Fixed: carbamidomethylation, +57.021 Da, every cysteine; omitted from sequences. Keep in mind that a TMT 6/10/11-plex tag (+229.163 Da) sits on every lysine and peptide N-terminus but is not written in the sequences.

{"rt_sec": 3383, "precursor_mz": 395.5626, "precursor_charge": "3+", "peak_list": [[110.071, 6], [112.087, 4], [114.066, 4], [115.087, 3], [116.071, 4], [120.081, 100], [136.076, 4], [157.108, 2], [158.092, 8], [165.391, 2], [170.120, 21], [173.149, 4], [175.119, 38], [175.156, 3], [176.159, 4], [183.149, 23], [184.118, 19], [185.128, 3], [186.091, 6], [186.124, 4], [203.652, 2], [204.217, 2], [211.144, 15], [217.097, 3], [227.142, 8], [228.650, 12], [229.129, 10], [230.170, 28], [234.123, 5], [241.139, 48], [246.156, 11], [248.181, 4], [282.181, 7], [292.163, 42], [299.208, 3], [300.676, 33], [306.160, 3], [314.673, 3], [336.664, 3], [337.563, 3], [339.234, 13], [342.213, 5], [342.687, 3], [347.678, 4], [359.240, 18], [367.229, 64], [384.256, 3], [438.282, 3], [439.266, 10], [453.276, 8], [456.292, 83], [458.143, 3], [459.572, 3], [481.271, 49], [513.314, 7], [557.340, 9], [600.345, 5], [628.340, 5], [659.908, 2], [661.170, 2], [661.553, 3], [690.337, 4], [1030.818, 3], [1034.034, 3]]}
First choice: HNFTPLAR (0.99)
Modified residues: only the fixed ones
Formula: C51[13C]4H86N15[15N]O13
Theoretical neutral mass: 1183.6665 Da
Backbone bonds with an ion: 7 of 7
From protein: 3-ketoacyl-CoA thiolase, mitochondrial (Acaa2, Q8BWT1)
Residues: 271-278
Observed mass: 1183.666 Da
Residues the ladder does not order: none
Matched peaks: 110.071 immonium H, 112.087 immonium R-NH3, 120.081 immonium F, 157.108 y1-H2O, 158.092 y1-NH3, 175.119 y1, 183.149 internal PL-CO, 184.118 b1++, 185.128 internal LA, 211.144 internal PL, 228.650 y4++, 229.129 y2-NH3, 230.170 intact tag, 241.139 b2++, 246.156 y2, 282.181 internal PLA, 306.160 b3-NH3++, 314.673 b3++, 339.234 a1, 342.213 y3-NH3, 359.240 y3, 367.229 b1, 438.282 y4-H2O, 439.266 y4-NH3, 453.276 a2, 456.292 y4, 481.271 b2, 557.340 y5, 600.345 a3, 628.340 b3

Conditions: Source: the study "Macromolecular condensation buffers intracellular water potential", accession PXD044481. The biological source of the sample is Mus musculus. Sample conditions: material: primary lung fibroblasts; tmt channels: control, hypoosmotic, hyperosmotic, low temperature, high temperature (duplicates) mixed in one run. Cleavage enzyme: trypsin. Mass spectrometer: Q Exactive. Fragmentation method: HCD.